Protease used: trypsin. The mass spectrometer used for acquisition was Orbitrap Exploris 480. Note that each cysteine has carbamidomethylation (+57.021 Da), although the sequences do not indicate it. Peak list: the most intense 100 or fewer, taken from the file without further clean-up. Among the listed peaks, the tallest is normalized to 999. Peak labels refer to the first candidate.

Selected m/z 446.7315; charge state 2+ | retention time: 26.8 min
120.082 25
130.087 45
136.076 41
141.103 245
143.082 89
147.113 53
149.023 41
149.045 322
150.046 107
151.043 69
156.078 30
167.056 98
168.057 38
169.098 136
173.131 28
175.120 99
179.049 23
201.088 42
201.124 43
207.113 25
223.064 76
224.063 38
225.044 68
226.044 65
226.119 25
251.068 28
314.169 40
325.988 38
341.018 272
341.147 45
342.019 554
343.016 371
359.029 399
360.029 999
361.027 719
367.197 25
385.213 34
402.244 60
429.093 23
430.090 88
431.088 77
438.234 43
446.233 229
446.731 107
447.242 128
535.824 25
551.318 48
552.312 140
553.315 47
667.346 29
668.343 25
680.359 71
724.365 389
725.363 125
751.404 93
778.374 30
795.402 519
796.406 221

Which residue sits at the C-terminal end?
Arginine, symbol R.

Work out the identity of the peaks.
y(1) +R 175.120, y(4) +YTI 552.312, y(5) +D 667.346, y(6) +G 724.365, y(7) +A 795.402, b(2) +PA 169.098, b(3) +G 226.119, b(4) +D 341.147, y(7)-17 778.374, a(2) 141.103, precursor^2+ 446.731, Imm-Y 136.076, y(4) isotope 553.315, y(6) isotope 725.363, y(7) isotope 796.406

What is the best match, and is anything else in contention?
* PAGDYTIR (prob. 0.99)

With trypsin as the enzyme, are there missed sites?
Missed cleavages: none.

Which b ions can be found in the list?
b2, b3 and b4.

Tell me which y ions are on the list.
y1, y4, y5, y6 and y7.

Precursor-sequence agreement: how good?
The m/z calculates to 446.7298, so the error is +3.8 ppm.